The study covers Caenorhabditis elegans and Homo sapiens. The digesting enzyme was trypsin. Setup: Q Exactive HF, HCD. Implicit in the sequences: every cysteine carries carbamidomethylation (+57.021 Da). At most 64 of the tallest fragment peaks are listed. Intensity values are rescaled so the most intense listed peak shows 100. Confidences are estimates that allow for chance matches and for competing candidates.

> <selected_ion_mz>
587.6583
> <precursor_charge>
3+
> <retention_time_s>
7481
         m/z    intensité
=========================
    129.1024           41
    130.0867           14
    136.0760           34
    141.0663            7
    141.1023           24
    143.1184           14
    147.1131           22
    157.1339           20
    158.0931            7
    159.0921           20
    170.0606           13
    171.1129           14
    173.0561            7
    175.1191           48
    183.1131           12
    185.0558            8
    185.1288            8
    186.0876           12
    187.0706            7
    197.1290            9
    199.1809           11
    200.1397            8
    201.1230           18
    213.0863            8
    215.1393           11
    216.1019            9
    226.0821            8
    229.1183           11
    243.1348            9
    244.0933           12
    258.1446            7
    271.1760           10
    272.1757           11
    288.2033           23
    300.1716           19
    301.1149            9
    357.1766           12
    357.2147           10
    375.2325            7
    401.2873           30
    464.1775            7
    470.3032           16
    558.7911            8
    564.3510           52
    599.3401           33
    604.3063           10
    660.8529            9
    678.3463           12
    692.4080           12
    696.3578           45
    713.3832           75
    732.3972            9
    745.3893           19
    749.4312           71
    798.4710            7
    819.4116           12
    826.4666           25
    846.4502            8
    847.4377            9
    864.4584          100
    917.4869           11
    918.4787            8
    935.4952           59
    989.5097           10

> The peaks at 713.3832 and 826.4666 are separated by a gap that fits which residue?
The gap is 113.0834, which matches leucine or isoleucine (L/I), residue mass 113.0841.

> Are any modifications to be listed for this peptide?
No.

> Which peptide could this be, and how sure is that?
KVELENIADGQYLLR - almost certain, 99%

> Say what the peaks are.
175.1191: y1
288.2033: y2
401.2873: y3
564.3510: y4
692.4080: y5
749.4312: y6
864.4584: y7
935.4952: y8
357.2147: b3
599.3401: b5
300.1716: b5++
713.3832: b6
826.4666: b7
158.0931: y1-NH3
271.1760: y2-NH3
732.3972: y6-NH3
846.4502: y7-H2O
847.4377: y7-NH3
917.4869: y8-H2O
696.3578: b6-NH3
798.4710: a7
157.1339: internal IA-CO
173.0561: internal DG
185.1288: internal IA
186.0876: internal GQ
187.0706: internal AD
201.1230: internal VE-CO
215.1393: internal EL-CO
226.0821: internal EN-H2O
229.1183: internal VE
243.1348: internal EL
244.0933: internal EN
301.1149: internal DGQ
357.1766: internal LEN
464.1775: internal DGQY
136.0760: Y immonium

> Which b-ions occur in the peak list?
b3, b5, b6 and b7.

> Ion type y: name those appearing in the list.
y1, y2, y3, y4, y5, y6, y7 and y8.

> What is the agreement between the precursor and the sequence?
The m/z should be 587.6562 in theory, so the error is +3.5 ppm.

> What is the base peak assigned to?
The m/z 864.4584 peak is y7, meaning the last 7 residues (DGQYLLR), charge 1+.